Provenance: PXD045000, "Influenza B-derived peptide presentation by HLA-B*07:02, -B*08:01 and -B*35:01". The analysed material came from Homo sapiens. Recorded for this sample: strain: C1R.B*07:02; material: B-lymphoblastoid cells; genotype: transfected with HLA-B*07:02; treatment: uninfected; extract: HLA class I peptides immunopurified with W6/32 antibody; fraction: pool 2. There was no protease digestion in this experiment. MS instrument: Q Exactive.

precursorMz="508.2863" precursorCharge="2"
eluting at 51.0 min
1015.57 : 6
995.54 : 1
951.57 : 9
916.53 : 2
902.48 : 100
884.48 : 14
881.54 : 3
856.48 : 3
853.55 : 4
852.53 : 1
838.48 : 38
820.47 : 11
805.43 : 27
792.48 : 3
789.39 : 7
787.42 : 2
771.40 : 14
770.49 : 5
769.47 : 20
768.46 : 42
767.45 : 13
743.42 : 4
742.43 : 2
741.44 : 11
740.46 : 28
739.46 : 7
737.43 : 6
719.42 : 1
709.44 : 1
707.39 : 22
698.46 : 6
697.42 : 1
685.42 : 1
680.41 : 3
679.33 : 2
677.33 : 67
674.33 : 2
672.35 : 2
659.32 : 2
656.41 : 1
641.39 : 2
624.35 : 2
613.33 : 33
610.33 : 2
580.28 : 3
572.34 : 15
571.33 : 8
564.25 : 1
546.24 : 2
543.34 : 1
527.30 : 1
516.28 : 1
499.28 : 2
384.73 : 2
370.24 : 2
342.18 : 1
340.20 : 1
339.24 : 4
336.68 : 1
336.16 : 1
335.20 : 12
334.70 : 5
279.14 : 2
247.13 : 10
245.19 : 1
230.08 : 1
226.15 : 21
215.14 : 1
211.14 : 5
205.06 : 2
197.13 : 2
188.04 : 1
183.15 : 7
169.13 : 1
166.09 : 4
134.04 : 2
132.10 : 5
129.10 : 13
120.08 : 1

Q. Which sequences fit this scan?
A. LPKPPFGM[Oxidation]L
Estimated confidence: very high
Close rivals: none in contention

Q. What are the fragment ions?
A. 902.48 (y8); 677.33 (y6); 838.48 (y8-CH4SO); 613.33 (y6-CH4SO); 805.43 (y7); 820.47 (b8-CH4SO); 183.15 (a2); 737.43 (b7); 132.10 (y1); 211.14 (b2); 339.24 (b3); 580.28 (y5); 680.41 (b6); 279.14 (y2); 546.24 (internal-PPFGM[Oxidation]); 499.28 (parent-H2O^2+); 624.35 (internal-PKPPFG); 336.16 (y3); 516.28 (y5-CH4SO); 120.08 (immonium F); 342.18 (internal-PPF); 719.42 (b7-H2O); 709.44 (a7); 215.14 (y2-CH4SO)

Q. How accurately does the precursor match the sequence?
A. Against the calculated m/z of 508.2859, the error is +0.8 ppm.

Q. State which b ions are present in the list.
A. b2, b3, b6 and b7.